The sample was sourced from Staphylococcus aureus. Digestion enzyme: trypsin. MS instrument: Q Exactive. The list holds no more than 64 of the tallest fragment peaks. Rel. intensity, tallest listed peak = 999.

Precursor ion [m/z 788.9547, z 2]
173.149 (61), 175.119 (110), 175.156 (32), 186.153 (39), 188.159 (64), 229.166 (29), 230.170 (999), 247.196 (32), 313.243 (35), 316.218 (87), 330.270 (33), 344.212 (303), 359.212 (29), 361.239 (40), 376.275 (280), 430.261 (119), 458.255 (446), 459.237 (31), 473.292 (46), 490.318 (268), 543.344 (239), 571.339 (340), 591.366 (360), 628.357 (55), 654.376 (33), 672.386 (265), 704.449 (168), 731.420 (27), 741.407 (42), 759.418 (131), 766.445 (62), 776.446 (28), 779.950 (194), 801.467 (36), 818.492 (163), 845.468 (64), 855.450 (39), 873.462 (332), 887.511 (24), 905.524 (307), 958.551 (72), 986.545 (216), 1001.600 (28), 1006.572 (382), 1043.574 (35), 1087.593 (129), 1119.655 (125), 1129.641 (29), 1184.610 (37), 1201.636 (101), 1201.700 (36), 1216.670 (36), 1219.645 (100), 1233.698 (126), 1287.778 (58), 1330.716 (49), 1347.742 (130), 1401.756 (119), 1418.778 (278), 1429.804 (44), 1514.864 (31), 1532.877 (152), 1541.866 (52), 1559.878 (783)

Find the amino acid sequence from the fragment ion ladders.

With a charge of 2+, the precursor at m/z 788.9547 amounts to 1575.895 Da as a neutral molecule.

y series read C-terminus first; origin at water plus a proton (19.018):
y1 376.275: +357.257 = K(+229.16)
y2 490.318: +114.043 = N
y3 591.366: +101.048 = T
y4 704.449: +113.083 = L/I
y5 818.492: +114.043 = N
y6 905.524: +87.032 = S
y7 1006.572: +101.048 = T
y8 1119.655: +113.083 = L/I
y9 1233.698: +114.043 = N
MH+ exceeds the last y ion by 343.20, corresponding to N with the terminal +229.16

b-ion ladder, read starting at the N-terminus, from a single proton (1.007):
b1 344.212: +343.205 = N with the terminal +229.16
b2 458.255: +114.043 = N
b3 571.339: +113.084 = L/I
b4 672.386: +101.047 = T
b5 759.418: +87.032 = S
b6 873.462: +114.044 = N
b7 986.545: +113.083 = L/I
b8 1087.593: +101.048 = T
b9 1201.636: +114.043 = N
End of the b ladder to MH+ - H2O: 357.26 = K(+229.16)

Assigned peptide [TMT6plex]-NNLTSNLTNK[TMT6plex], theoretical mass 1575.899 Da. Note that the steps do not separate L from I.

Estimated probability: 99%
Explained peaks: 230.170: whole tag | 458.255: b_2 | 1006.572: y_7 | 591.366: y_3 | 571.339: b_3 | 873.462: b_6 | 905.524: y_6 | 344.212: b_1 | 376.275: y_1 | 490.318: y_2 | 672.386: b_4 | 543.344: a_3 | 986.545: b_7 | 779.950: prec-H2O++ | 704.449: y_4 | 818.492: y_5 | 759.418: b_5 | 1087.593: b_8 | 1233.698: y_9 | 1119.655: y_8 | 430.261: a_2 | 1201.636: b_9 | 316.218: a_1 | 958.551: a_7 | 845.468: a_6 | 473.292: y_2-NH3 | 741.407: b_5-H2O | 855.450: b_6-H2O | 1184.610: b_9-NH3 | 1216.670: y_9-NH3 | 801.467: y_5-NH3 | 654.376: b_4-H2O | 731.420: a_5 | 887.511: y_6-H2O